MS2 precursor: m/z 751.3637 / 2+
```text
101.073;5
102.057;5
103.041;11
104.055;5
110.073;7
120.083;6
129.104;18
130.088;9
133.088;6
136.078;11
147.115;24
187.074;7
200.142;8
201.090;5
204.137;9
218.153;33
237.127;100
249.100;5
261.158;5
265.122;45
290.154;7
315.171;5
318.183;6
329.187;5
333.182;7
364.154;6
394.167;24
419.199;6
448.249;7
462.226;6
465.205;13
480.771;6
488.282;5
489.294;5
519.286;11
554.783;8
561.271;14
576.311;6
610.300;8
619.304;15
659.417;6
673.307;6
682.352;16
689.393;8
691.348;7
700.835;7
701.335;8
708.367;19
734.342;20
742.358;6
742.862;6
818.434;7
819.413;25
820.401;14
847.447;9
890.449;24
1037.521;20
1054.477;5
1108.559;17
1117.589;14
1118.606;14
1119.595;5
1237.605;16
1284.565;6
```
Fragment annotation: y1 +K (147.115), y2 +A (218.153), y4 +TE (448.249), y5 +A (519.286), y6 +Y (682.352), y7 +H (819.413), y8 +A (890.449), y9 +F (1037.521), y10 +A (1108.559), y10++ (554.783), y11 +E (1237.605), y11++ (619.304), y12++ +Y (700.835), b2 +TY (265.122), b3 +E (394.167), b4 +A (465.205), b9 (1054.477), b11 +TE (1284.565), y1-H2O (129.104), y1-NH3 (130.088), y2-H2O (200.142), y3-H2O (329.187), y11-H2O++ (610.300), a2 (237.127), p-H2O++ (742.358), internal EA (201.090), internal AFA (290.154), internal YEA (364.154), internal EAFA (419.199), imm(E) (102.057), imm(H) (110.073), imm(F) (120.083), imm(Y) (136.078), y12++ isotope (701.335), p-H2O++ isotope (742.862)
Leading candidate: TYEAFAHYATEAK, probability 99%
Modifications: none | Formula: C69H96N16O22 | Theoretical neutral mass: 1500.6885 Da | Matched intensity: 69% | Cleavages seen: 11 of 12 | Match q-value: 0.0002 | Measured neutral mass: 1500.713 Da | Residues the ladder does not order: T10-E11

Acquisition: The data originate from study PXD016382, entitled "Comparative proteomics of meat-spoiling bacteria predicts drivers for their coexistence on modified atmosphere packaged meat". Recorded for this sample: material: bacterial cells; medium: meat simulation medium; time: exponential growth phase. The enzyme used for digestion was trypsin. Acquisition: HCD on Q Exactive HF-X.